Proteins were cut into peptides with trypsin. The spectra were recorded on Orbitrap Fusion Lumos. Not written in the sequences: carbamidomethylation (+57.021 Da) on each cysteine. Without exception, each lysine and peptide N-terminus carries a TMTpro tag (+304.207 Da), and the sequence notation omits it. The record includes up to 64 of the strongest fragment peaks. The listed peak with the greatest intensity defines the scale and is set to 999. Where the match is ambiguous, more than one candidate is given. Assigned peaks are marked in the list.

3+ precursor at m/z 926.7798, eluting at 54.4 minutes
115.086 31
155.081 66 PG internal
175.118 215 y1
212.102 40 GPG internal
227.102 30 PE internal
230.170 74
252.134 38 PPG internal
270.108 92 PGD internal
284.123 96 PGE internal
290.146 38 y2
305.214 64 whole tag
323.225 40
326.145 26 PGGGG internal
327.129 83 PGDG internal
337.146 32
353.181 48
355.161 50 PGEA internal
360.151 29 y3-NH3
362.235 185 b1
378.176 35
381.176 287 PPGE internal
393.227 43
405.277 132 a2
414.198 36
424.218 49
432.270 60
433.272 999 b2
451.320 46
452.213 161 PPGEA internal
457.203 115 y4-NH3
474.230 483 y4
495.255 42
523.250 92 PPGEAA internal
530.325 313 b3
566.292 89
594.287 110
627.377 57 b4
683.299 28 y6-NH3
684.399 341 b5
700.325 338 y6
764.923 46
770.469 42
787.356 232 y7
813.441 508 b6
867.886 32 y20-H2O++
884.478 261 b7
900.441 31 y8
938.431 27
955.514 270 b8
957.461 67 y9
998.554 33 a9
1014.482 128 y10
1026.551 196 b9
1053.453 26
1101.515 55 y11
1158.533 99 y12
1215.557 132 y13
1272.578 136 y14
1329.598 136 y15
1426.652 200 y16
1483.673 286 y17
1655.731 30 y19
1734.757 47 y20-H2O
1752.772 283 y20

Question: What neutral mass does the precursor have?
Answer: 2777.318 Da, obtained as 3 × (m/z − 1.00728).

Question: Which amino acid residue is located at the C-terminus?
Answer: Arginine (R)

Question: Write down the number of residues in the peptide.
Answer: Peptide length = 29 residues.

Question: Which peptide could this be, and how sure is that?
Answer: GAPPGEAAAPGDGPGGGGSGGLSPEPSDR 0.99

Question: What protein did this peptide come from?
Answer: Starch-binding domain-containing protein 1 (Stbd1, Q8C7E7), residues 42 to 70.